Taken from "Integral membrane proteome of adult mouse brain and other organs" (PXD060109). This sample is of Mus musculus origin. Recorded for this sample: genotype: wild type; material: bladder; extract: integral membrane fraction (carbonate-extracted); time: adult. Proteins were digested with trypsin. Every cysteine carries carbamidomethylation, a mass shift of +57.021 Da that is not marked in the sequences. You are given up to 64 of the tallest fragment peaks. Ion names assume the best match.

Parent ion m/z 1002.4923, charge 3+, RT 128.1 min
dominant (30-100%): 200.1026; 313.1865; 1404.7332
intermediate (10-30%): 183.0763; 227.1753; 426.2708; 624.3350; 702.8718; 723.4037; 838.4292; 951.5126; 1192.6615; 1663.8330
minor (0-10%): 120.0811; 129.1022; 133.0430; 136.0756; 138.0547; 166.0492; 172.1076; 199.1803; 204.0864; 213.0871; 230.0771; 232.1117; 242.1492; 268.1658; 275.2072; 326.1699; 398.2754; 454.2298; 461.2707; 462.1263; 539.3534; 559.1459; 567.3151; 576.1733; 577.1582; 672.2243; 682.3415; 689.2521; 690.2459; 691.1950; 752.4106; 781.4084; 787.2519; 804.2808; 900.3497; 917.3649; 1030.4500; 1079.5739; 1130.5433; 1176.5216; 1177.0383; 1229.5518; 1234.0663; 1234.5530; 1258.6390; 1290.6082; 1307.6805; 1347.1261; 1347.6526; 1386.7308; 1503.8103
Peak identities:
275.2072	y2+ +KK
461.2707	y4+ +GE
624.3350	y5+ +Y
723.4037	y6+ +V
838.4292	y7+ +D
951.5126	y8+ +L
1079.5739	y9+ +Q
1192.6615	y10+ +L
1307.6805	y11+ +D
1404.7332	y12+ +P
702.8718	y12++
1503.8103	y13+ +V
752.4106	y13++
1663.8330	y14+ +C
1234.0663	y21++
1290.6082	y22++ +L
200.1026	b2+ +AQ
313.1865	b3+ +I
426.2708	b4+ +L
539.3534	b5+ +L
1229.5518	b11+
129.1022	y1-H2O+
1386.7308	y12-H2O+
183.0763	b2-NH3+
172.1076	a2+
398.2754	a4+
199.1803	int. IL-CO
213.0871	int. PD
227.1753	int. IL
230.0771	int. DN
242.1492	int. QI
326.1699	int. PDL
454.2298	int. PDLQ
462.1263	int. DCGE
567.3151	int. PDLQL
682.3415	int. PDLQLD
133.0430	immonium C(cam)
136.0756	immonium Y
Rank 1: AQILLDCGEDNICVPDLQLDVYGEKK
Confidence in the match: 99%
Runners-up: nothing close
Modified residues: only the fixed ones
Calculated monoisotopic mass: 3004.4522 Da
Intensity explained: 82%
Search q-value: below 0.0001
Source protein: Integrin alpha-5 (Itga5, P11688)
Residues: 642-667
Measured neutral mass: 3004.455 Da